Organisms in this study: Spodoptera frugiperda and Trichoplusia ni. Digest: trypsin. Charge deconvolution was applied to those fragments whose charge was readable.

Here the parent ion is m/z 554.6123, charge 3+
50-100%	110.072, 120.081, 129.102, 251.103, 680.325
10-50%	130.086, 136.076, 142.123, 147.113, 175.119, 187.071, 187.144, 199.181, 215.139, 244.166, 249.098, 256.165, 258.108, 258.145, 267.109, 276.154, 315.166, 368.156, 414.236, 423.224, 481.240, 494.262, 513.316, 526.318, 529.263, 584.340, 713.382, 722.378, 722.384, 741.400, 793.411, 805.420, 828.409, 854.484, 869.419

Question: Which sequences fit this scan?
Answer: LTEHIQM[+15.9949]LGEAFEK [99%]

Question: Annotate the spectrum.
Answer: 110.072 (imm H), 120.081 (imm F), 129.102 (y1-18), 130.086 (y1-17), 147.113 (y1), 187.071 (internal GE), 187.144 (a2), 215.139 (b2), 249.098 (internal EH-18), 258.108 (internal GEA), 258.145 (y2-18), 267.109 (internal EH), 276.154 (y2), 368.156 (internal TEH), 423.224 (y3), 481.240 (b4), 494.262 (y4), 680.325 (y6), 722.384 (b6), 793.411 (y7), 805.420 (b7-64), 869.419 (b7)

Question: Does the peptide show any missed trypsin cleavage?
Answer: The peptide contains none.